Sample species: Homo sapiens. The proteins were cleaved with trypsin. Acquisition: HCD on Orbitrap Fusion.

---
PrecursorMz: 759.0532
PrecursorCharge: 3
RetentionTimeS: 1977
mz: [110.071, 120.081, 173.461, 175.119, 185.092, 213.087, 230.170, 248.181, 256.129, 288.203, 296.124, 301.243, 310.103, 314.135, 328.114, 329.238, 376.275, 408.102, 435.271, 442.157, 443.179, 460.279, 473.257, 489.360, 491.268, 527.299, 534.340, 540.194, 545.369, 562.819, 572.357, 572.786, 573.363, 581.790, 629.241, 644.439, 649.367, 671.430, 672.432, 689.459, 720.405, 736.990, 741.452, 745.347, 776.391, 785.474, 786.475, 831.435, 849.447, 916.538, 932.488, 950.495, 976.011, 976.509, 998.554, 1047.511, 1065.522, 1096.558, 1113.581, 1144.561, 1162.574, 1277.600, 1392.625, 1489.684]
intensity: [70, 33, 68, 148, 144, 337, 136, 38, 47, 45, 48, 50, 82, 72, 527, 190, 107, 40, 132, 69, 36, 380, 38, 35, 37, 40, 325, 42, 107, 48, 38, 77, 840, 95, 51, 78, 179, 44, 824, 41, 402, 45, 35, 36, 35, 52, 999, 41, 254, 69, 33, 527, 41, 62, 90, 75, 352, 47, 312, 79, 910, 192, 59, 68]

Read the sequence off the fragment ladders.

The neutral mass calculated from the precursor m/z 759.0532 and charge 3+ is 2274.138 Da.

y-ion series, C-terminus onward, starting at 19.018 (water plus a proton):
y1 175.119: +156.101 = R
y2 288.203: +113.084 = L/I
y3 435.271: +147.068 = F
y4 534.340: +99.069 = V
y5 649.367: +115.027 = D
y6 720.405: +71.038 = A
y7 849.447: +129.042 = E
y8 950.495: +101.048 = T
y9 1065.522: +115.027 = D
y10 1162.574: +97.052 = P
y11 1277.600: +115.026 = D
y12 1392.625: +115.025 = D
y13 1489.684: +97.059 = P
Step from the final y ion to the whole peptide (MH+): 785.46 = unidentified residues

Stepping through the b ions from the N-terminus, beginning from a proton (1.007):
b1 329.238: +328.231 = V with the terminal +229.16
b2 460.279: +131.041 = M
b3 573.363: +113.084 = L/I
b4 672.432: +99.069 = V
b5 786.475: +114.043 = N
b7 998.554: +212.079 = a gap, perhaps D + P
b8 1113.581: +115.027 = D

This spectrum was matched to [+229.1629]-VMLVNPDDPDTEADVFLR, which has a computed mass of 2274.140 Da. The mass differences alone cannot distinguish L from I.

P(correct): 0.99
Identified fragments: b5 (786.475) | y10 (1162.574) | b3 (573.363) | b4 (672.432) | y8 (950.495) | internal PDD (328.114) | y6 (720.405) | b2 (460.279) | y9 (1065.522) | internal PD (213.087) | y4 (534.340) | b8 (1113.581) | y7 (849.447) | y11 (1277.600) | b1 (329.238) | y5 (649.367) | y1 (175.119) | internal PD-CO (185.092) | tag ion (230.170) | y3 (435.271) | a3 (545.369) | y10^2 (581.790) | b7 (998.554) | y10-H2O (1144.561) | a4 (644.439) | y10-H2O^2 (572.786) | y9-H2O (1047.511) | internal PDT (314.135) | internal NPDD (442.157) | y13 (1489.684) | y12 (1392.625) | internal PDTEAD (629.241) | a1 (301.243) | internal PDT-H2O (296.124) | b8-NH3 (1096.558) | y2 (288.203) | internal PDDPD (540.194) | y7-H2O (831.435) | internal PDTE (443.179) | y13^2 (745.347) | imm F (120.081) | y8-H2O (932.488)